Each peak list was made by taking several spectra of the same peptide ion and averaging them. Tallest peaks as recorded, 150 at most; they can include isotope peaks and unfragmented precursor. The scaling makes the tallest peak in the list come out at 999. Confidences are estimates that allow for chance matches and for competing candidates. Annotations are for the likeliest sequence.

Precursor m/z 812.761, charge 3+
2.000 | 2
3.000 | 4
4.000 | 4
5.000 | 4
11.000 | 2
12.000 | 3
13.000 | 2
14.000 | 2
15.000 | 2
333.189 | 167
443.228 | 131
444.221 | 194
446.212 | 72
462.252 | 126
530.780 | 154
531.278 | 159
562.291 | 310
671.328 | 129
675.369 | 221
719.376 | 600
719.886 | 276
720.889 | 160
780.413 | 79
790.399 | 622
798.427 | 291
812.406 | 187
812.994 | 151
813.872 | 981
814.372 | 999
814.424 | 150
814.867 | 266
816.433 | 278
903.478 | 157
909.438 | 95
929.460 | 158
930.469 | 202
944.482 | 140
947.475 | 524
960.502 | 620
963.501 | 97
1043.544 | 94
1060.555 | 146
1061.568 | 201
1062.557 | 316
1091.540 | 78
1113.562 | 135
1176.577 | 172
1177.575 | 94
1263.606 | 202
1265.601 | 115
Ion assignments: 790.399 y6; 960.502 y8; 947.475 b10; 562.291 y4; 798.427 b9-H2O; 816.433 b9; 675.369 y5; 1263.606 y11; 444.221 y3-NH3; 1176.577 y10; 333.189 y2; 531.278 y9^2; 929.460 b10-H2O; 903.478 y7; 1060.555 b11; 443.228 y3-H2O; 1043.544 y9-H2O; 1177.575 y10 iso1
Interpretation: VIGITGSSTMLLSDTGIDLTQWK, 99%
Modifications: none | Matched intensity: 44% | Bond coverage: 12 of 22 | Protein: Bifunctional aspartokinase/homoserine dehydrogenase 2, chloroplastic (AKHSDH2, P49080)

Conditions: Sample from Zea mays. The fragments were produced by CID.